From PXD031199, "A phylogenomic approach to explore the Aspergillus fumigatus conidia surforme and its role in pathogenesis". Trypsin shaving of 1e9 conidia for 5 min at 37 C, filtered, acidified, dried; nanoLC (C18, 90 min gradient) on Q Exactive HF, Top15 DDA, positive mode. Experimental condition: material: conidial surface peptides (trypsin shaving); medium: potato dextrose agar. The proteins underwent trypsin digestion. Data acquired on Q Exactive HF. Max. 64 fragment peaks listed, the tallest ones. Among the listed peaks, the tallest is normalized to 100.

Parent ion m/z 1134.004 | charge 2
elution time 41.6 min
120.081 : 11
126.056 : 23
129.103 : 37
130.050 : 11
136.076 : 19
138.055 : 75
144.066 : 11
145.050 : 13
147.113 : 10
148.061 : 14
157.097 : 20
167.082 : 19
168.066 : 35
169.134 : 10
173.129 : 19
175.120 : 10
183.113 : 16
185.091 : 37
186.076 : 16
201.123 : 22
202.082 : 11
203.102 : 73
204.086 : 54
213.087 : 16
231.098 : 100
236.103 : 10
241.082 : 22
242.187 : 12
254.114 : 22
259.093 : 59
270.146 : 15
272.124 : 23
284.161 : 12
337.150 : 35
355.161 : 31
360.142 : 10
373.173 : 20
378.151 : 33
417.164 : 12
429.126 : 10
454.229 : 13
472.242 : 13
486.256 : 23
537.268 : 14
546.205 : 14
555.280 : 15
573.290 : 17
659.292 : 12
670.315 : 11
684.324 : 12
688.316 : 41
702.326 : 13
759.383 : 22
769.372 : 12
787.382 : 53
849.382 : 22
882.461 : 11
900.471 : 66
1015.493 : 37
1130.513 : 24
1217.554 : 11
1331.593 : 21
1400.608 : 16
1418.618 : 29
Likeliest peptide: KLEDSDVIDDSNSPSSTVTEE [confident]
PTMs: none
Molecular formula: C91H147N23O44
Bond coverage: 13 of 20
Specificity: one end was not made by the enzyme
Assignments: 130.050 [y1-H2O], 148.061 [y1], 242.187 [b2], 254.114 [SPS-H2O internal], 259.093 [y2-H2O], 272.124 [SPS internal], 360.142 [y3-H2O], 373.173 [PSST internal], 378.151 [y3], 417.164 [DSDV internal], 472.242 [PSSTV internal], 486.256 [b4], 555.280 [b5-H2O], 573.290 [b5], 688.316 [b6], 759.383 [a7], 769.372 [b7-H2O], 787.382 [b7], 849.382 [y8], 882.461 [b8-H2O], 900.471 [b8], 1015.493 [b9], 1130.513 [b10], 1217.554 [b11], 1331.593 [b12], 1400.608 [b13-H2O], 1418.618 [b13]